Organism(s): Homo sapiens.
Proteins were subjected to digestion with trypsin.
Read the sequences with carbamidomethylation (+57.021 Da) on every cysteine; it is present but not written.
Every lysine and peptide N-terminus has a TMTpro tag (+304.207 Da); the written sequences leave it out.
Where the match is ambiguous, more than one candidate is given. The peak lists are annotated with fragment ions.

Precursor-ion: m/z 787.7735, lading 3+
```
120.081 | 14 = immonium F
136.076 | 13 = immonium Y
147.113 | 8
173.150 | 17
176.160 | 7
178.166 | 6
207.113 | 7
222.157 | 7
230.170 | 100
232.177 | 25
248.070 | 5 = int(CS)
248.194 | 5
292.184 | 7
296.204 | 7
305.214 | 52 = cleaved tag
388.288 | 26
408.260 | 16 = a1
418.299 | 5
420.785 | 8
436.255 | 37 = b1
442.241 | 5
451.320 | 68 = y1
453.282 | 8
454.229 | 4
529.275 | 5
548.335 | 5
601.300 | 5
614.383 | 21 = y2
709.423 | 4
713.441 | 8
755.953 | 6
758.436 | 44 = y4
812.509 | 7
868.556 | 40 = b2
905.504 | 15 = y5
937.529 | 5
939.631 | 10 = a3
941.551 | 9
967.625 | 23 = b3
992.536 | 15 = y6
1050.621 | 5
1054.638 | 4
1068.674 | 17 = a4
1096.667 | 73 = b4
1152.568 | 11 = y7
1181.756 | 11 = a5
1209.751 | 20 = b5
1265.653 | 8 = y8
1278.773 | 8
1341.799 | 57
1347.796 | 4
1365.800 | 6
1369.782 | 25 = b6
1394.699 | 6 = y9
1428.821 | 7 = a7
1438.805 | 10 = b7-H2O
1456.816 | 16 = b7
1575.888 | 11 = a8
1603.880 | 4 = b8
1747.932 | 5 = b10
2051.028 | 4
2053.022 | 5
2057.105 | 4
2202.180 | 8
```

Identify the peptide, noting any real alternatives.
MKVELCSFSGYK
Assignment confidence: 99%